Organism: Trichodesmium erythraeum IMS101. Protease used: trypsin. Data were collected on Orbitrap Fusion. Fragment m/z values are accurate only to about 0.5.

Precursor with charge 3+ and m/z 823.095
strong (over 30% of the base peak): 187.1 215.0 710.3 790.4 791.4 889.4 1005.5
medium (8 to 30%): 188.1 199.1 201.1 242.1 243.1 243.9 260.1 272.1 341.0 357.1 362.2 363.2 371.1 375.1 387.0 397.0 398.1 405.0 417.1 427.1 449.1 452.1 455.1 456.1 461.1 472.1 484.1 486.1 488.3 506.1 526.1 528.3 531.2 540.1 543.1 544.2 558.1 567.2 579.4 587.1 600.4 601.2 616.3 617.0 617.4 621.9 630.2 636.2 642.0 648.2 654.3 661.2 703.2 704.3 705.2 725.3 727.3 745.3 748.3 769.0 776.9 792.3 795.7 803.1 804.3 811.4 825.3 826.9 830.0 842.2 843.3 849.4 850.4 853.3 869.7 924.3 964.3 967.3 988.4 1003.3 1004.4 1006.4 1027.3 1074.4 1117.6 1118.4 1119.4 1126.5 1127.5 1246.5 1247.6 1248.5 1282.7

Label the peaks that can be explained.
187.1 [a2] | 215.0 [b2] | 242.1 [y2-18] | 260.1 [y2] | 362.2 [b3] | 375.1 [y3] | 461.1 [b4] | 601.2 [b6-18] | 616.3 [y5] | 703.2 [y6] | 790.4 [y7] | 791.4 [y7+i] | 849.4 [b8-18] | 850.4 [b8-18+i] | 889.4 [y8] | 924.3 [b9] | 1004.4 [y9] | 1117.6 [y10] | 1118.4 [y10+i] | 1246.5 [y11] | 1247.6 [y11+i]

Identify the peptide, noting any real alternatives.
#1 TIFVSATM[+15.9949]GPSIEIDVSSLQDLK (confident, 99%)

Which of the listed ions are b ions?
b2, b3, b4 and b9.

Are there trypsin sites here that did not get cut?
Missed cleavages: none.